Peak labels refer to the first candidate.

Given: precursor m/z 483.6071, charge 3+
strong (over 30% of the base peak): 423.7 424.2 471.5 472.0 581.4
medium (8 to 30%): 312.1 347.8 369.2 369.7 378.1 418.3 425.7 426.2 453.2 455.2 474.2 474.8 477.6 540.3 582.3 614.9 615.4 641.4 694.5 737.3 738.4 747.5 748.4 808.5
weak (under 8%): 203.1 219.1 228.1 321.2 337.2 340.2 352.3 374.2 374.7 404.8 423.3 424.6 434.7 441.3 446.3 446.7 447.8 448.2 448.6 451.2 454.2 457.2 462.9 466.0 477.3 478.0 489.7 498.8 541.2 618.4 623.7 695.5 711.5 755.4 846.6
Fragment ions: y2 = 203.1; y3 = 340.2; y4 = 453.2; y5 = 540.3; y6 = 641.4; y6++ = 321.2; y7 = 755.4; y7++ = 378.1; b1 = 418.3; b2 = 581.4; b3 = 694.5; b4 = 808.5; b5++ = 455.2; b6++ = 498.8; y7-H2O = 737.3; b8-H2O++ = 614.9; prec-H2O+++ = 477.6; y4 13C = 454.2; y5 13C = 541.2; b2 13C = 582.3; b3 13C = 695.5; y7-H2O 13C = 738.4
Proposed peptide: [TMTpro]-LYLNTSIHPS - 99%
Calculated monoisotopic mass: 1447.7996 Da; Mass error: -0.1 ppm; Taxon: Streptomyces formicae; Residues the ladder does not order: P9-S10

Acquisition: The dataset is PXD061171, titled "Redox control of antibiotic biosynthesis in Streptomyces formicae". The sample was obtained from Streptomyces formicae. The sample: material: whole-cell biomass; medium: SFM agar; time: 5 days growth. Proteins were digested with trypsin. Mass spectrometer: Orbitrap Eclipse. Fragmentation method: CID. Fragment tolerance: 0.5 m/z.